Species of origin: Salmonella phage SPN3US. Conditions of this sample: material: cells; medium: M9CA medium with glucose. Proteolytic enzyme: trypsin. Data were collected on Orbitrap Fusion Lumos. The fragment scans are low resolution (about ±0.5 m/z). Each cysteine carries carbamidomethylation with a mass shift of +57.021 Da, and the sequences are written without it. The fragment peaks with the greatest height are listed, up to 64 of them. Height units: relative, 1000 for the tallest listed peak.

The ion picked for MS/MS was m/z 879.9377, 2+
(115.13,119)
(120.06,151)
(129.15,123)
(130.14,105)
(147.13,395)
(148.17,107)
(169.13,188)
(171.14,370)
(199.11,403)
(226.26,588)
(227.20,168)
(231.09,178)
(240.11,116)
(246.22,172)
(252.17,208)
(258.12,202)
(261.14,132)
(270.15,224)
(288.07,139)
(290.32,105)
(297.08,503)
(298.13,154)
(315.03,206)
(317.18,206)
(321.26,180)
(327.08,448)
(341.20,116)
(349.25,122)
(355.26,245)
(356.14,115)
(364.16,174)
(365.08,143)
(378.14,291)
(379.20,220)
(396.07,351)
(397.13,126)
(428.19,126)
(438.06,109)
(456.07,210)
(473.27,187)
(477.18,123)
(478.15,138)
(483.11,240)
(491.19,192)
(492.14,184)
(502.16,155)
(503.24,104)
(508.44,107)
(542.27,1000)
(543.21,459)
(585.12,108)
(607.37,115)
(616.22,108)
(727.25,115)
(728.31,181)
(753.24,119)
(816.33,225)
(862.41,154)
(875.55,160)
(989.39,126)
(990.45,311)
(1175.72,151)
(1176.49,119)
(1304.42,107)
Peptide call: TPAGEQSVDFANPQAVK
How sure: firm
Elemental formula: C76H119N21O27
Calculated monoisotopic mass: 1757.8584 Da
Backbone bonds with an ion: 11 of 16
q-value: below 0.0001
Observed mass: 1757.861 Da
Assigned peaks:
(115.13,119) <?>
(120.06,151) <imm F>
(129.15,123) <y1-H2O>
(130.14,105) <?>
(147.13,395) <y1>
(148.17,107) <?>
(169.13,188) <?>
(171.14,370) <a2>
(199.11,403) <b2>
(226.26,588) <?>
(227.20,168) <?>
(231.09,178) <?>
(240.11,116) <?>
(246.22,172) <y2>
(252.17,208) <b3-H2O>
(258.12,202) <?>
(261.14,132) <?>
(270.15,224) <b3>
(288.07,139) <?>
(290.32,105) <?>
(297.08,503) <?>
(298.13,154) <?>
(315.03,206) <?>
(317.18,206) <y3>
(321.26,180) <?>
(327.08,448) <b4>
(341.20,116) <?>
(349.25,122) <?>
(355.26,245) <?>
(356.14,115) <?>
(364.16,174) <?>
(365.08,143) <?>
(378.14,291) <?>
(379.20,220) <?>
(396.07,351) <?>
(397.13,126) <?>
(428.19,126) <a5 or y4-NH3>
(438.06,109) <?>
(456.07,210) <b5>
(473.27,187) <?>
(477.18,123) <?>
(478.15,138) <?>
(483.11,240) <?>
(491.19,192) <?>
(492.14,184) <?>
(502.16,155) <?>
(503.24,104) <?>
(508.44,107) <?>
(542.27,1000) <y5>
(543.21,459) <y5 iso1>
(585.12,108) <?>
(607.37,115) <?>
(616.22,108) <?>
(727.25,115) <y7>
(728.31,181) <?>
(753.24,119) <b8-NH3>
(816.33,225) <?>
(862.41,154) <?>
(875.55,160) <?>
(989.39,126) <y9>
(990.45,311) <?>
(1175.72,151) <y11>
(1176.49,119) <?>
(1304.42,107) <?>